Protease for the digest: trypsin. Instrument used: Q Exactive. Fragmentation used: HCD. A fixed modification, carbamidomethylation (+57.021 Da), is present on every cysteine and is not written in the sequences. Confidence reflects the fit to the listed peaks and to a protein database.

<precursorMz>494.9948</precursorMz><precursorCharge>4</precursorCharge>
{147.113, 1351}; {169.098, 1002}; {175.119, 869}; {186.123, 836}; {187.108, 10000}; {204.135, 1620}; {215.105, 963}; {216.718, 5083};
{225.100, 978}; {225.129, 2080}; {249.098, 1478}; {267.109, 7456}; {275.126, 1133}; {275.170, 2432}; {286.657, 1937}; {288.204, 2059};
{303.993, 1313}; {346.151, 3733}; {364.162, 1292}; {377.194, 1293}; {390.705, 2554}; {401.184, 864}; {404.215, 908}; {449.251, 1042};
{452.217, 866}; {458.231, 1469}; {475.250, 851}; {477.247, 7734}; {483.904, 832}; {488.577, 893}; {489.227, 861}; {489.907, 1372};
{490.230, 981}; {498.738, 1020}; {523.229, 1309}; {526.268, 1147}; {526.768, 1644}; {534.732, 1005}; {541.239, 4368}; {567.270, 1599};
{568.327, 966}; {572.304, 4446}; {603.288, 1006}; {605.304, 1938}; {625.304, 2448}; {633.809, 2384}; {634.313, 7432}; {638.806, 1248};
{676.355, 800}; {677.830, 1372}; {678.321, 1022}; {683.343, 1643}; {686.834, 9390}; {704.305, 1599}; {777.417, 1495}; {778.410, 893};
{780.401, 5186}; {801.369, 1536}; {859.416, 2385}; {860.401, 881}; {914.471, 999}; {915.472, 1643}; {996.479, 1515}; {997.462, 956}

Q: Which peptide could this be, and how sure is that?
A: HEPLQPAAHHSAEPAEAGK
Confidence: 99%
Lower-ranked matches: nothing close

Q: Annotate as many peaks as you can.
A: y1 at 147.113 | y2 at 204.135 | y3 at 275.170 | y4 at 404.215 | y5 at 475.250 | y6 at 572.304 | y6²⁺ at 286.657 | y9 at 859.416 | y10 at 996.479 | y10²⁺ at 498.738 | y11²⁺ at 567.270 | y14²⁺ at 686.834 | y14³⁺ at 458.231 | b2 at 267.109 | b3 at 364.162 | b4 at 477.247 | b5 at 605.304 | b11²⁺ at 603.288 | b12²⁺ at 638.806 | y2-H2O at 186.123 | y2-NH3 at 187.108 | y7-H2O at 683.343 | y10-NH3²⁺ at 490.230 | y14-H2O²⁺ at 677.830 | y14-NH3²⁺ at 678.321 | b2-H2O at 249.098 | b3-H2O at 346.151 | a4 at 449.251 | internal PA at 169.098 | internal HS at 225.100 | internal HH at 275.126 | internal PAAH at 377.194

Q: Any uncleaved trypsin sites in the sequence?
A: It has none.

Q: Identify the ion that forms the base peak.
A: The peak at m/z 187.108 belongs to y2-NH3, i.e. the last 2 residues (GK), charge 1+ after loss of ammonia.

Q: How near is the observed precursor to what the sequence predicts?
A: Against the calculated m/z of 494.9948, the error is 0.0 ppm.

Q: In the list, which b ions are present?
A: b2, b3, b4, b5, b11 and b12.